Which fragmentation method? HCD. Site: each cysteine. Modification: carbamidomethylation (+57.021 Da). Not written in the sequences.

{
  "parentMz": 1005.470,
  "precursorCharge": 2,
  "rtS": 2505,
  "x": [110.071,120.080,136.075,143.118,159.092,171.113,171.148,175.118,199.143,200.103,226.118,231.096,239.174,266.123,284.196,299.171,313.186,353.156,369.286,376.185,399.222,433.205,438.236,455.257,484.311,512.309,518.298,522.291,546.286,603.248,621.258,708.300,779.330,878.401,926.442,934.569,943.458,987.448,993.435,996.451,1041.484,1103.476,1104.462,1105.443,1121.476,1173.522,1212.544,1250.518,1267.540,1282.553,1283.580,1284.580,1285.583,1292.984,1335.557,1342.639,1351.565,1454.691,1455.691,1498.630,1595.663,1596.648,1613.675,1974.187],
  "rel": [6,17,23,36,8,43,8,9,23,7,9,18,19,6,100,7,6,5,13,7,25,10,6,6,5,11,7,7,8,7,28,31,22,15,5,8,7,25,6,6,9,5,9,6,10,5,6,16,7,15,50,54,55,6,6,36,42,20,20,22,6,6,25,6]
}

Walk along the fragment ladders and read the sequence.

Precursor (2+) at m/z 1005.470: neutral mass 2008.925 Da.

From the C-terminus, the y series, with water plus one proton (19.018) as its origin:
y? 621.258: +602.240 = an unread stretch
y? 708.300: +87.042 = S
y? 779.330: +71.030 = A
y? 878.401: +99.071 = V
y? 993.435: +115.034 = D
y? 1121.476: +128.041 = Q
y? 1250.518: +129.042 = E
y? 1351.565: +101.047 = T
y? 1498.630: +147.065 = F
y? 1613.675: +115.045 = D
Step from the final y ion to the whole peptide (MH+): 396.26 = an unread stretch

We read the b series from the N-terminus, starting from a proton (1.007):
b2 171.113: +170.106 = perhaps A + V, or G + L/I (order unknown)
b3 284.196: +113.083 = L/I
b5 512.309: +228.113 = perhaps D + L/I, or E + V, or M + P (order unknown)

The complement of y 1613.675 lies 113.07 from b 284.196: L/I

That gives [170.106 Da]LLDFTEQDVAS[602.240 Da]; these steps do not settle the rest. Read L as L or I.

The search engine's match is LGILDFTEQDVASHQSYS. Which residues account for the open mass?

The gap of 170.106 is LG, calculated 170.106.
The gap of 602.240 is HQSYS, calculated 602.245.
Whole peptide: calculated 2008.938 Da, measured 2008.925.

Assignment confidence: highly likely
Peaks accounted for: 110.071 (imm. H) | 120.080 (imm. F) | 136.075 (imm. Y) | 143.118 (a2) | 171.113 (b2) | 231.096 (TE internal) | 266.123 (HQ internal) | 284.196 (b3) | 353.156 (SHQ internal) | 376.185 (LDF internal) | 399.222 (GILD internal) | 484.311 (a5) | 512.309 (b5) | 603.248 (y5-H2O) | 621.258 (y5) | 708.300 (y6) | 779.330 (y7) | 878.401 (y8) | 993.435 (y9) | 1103.476 (y10-H2O) | 1104.462 (y10-NH3) | 1121.476 (y10) | 1250.518 (y11) | 1351.565 (y12) | 1498.630 (y13) | 1595.663 (y14-H2O) | 1596.648 (y14-NH3) | 1613.675 (y14)